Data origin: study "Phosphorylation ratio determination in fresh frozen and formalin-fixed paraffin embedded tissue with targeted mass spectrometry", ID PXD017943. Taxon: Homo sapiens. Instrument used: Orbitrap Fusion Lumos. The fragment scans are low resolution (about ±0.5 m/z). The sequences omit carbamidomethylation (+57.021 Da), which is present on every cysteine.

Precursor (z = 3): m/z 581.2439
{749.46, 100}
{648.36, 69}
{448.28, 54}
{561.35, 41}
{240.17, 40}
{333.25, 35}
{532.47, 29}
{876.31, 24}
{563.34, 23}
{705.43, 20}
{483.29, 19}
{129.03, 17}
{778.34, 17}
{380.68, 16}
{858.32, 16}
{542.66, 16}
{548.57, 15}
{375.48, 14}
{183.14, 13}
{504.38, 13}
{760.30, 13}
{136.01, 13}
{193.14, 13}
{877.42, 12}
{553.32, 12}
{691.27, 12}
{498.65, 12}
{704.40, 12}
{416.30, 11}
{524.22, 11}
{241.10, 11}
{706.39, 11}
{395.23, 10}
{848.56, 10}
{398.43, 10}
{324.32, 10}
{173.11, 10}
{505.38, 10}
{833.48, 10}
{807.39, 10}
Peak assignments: y3 at 333.25, y4 at 448.28, y5 at 561.35, y6 at 648.36, y7 at 749.46, y7^2 at 375.48, y8 at 848.56, b3^2 at 173.11, b4 at 416.30, b7 at 807.39, b13^2 at 705.43, b8-H2O at 876.31, b8-H2O iso1 at 877.42
Interpretation: SRTAS[+79.9663]GS[+79.9663]SVTSLDGTR (0.30) or SRTAS[+79.9663]GSS[+79.9663]VTSLDGTR (0.15) or SRTASGS[+79.9663]S[+79.9663]VTSLDGTR (0.10) or S[+79.9663]RTAS[+79.9663]GSSVTSLDGTR (0.10)
The site of the modification is ambiguous.